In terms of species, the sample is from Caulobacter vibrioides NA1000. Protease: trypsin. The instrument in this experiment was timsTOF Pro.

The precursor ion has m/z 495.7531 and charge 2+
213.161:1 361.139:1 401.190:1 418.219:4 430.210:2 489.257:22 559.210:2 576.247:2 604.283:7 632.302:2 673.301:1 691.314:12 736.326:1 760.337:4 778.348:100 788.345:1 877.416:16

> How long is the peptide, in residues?
It has 9 residues.

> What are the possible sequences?
IVSSDAGWR
Est. probability: 0.99

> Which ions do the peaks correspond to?
213.161 -> b2, 401.190 -> y3-NH3, 418.219 -> y3, 430.210 -> y8-H2O²⁺, 489.257 -> y4, 604.283 -> y5, 673.301 -> y6-H2O, 691.314 -> y6, 760.337 -> y7-H2O, 778.348 -> y7, 877.416 -> y8

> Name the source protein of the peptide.
Acyl-CoA dehydrogenase, short-chain specific (CCNA_01369, A0A0H3C7X5), residues 32 to 40.

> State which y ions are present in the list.
y3, y4, y5, y6, y7 and y8.

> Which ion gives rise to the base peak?
m/z 778.348: y7, the last 7 residues (SSDAGWR), charge 1+.